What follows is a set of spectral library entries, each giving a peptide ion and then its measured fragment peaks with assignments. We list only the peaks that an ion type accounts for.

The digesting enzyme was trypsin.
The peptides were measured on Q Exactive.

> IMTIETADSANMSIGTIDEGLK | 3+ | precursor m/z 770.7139
(104.052,0.449) [immonium M];
(129.102,0.166) [y1-H2O];
(130.087,0.150) [y1-NH3];
(147.113,0.212) [y1];
(173.128,0.156) [internal SI-CO];
(186.088,0.073) [internal AN];
(187.072,0.034) [internal AD];
(187.144,0.280) [internal TI-CO];
(197.128,0.039) [internal TI-H2O];
(201.124,0.110) [internal SI];
(215.084,0.042) [internal MT-H2O];
(215.139,0.137) [internal TI];
(217.137,0.482) [a2];
(229.120,0.033) [internal ID];
(233.095,0.028) [internal MT];
(243.136,0.051) [internal IE];
(245.133,0.298) [b2];
(260.197,0.064) [y2];
(302.099,0.071) [internal DEG];
(317.219,0.195) [y3];
(326.171,0.039) [internal TIE-H2O];
(328.170,0.252) [b3-H2O];
(344.182,0.058) [internal TIE];
(346.179,0.129) [b3];
(415.184,0.044) [internal IDEG];
(417.164,0.049) [internal ETAD];
(428.252,0.059) [y4-H2O];
(441.252,0.051) [b4-H2O];
(446.259,0.254) [y4];
(561.287,0.299) [y5];
(671.338,0.038) [b6-H2O];
(674.373,0.065) [y6];
(814.429,0.057) [y8-H2O];
(832.443,1.000) [y8];
(945.519,0.357) [y9]
Reliability: almost certain